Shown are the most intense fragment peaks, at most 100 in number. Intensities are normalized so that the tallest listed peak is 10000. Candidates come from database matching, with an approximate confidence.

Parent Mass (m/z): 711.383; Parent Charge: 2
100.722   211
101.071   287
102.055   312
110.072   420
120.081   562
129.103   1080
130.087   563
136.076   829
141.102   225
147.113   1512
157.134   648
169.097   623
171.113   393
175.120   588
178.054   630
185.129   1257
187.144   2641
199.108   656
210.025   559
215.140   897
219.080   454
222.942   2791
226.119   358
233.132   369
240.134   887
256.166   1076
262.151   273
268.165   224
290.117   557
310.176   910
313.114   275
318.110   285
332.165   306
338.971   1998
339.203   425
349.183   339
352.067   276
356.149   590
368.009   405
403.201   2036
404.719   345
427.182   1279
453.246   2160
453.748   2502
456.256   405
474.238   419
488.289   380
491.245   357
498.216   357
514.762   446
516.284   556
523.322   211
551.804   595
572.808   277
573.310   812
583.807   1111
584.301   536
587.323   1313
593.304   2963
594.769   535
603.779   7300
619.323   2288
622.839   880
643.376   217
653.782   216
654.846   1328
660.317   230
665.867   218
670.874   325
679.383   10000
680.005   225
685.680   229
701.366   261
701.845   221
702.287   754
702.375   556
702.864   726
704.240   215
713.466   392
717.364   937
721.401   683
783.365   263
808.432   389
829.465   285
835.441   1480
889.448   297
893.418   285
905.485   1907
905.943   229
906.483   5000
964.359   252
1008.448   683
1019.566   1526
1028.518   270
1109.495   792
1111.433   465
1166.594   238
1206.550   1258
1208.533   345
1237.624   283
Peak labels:
y1 175.120
y2 262.151
y3 349.183
y5 593.304
y6 721.401
y7 835.441
y8 906.483
y8^2 453.748
y9 1019.566
y10 1166.594
y10^2 583.807
y11 1237.624
y11^2 619.323
y12^2 654.846
b2 185.129
b3 256.166
b4 403.201
b5 516.284
b6 587.323
b7 701.366
b8 829.465
y8-17 889.448
y10-64^2 551.804
y12-64^2 622.839
b4-64 339.203
b6-64 523.322
a2 157.134
a5 488.289
parent-64^2 679.383
parent-18^2 702.375
parent-17^2 702.864
internal AAM[Oxidation] 290.117
internal AM[Oxidation]I 332.165
Imm-F 120.081
Match: IAAM[Oxidation]IANKPFSSR
P(correct): 0.99
Runners-up: none close
Molecular formula: C62H104N18O18S
Backbone bonds with an ion: 11 of 12
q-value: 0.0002
Protein match: glucuronosyltransferase (WBGene00092700, A0A2A6CVU3)
Taxon: Pristionchus pacificus
Neutral mass: 1420.751 Da

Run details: Species listed for the study: Caenorhabditis briggsae and Pristionchus pacificus. Recorded for this sample: material: whole animals (gravid adults); genotype: wild type; treatment: IgG control (rabbit IgG); time: adult; extract: immunoprecipitation. Protease: trypsin. Fragmentation: HCD; instrument: Q Exactive Plus.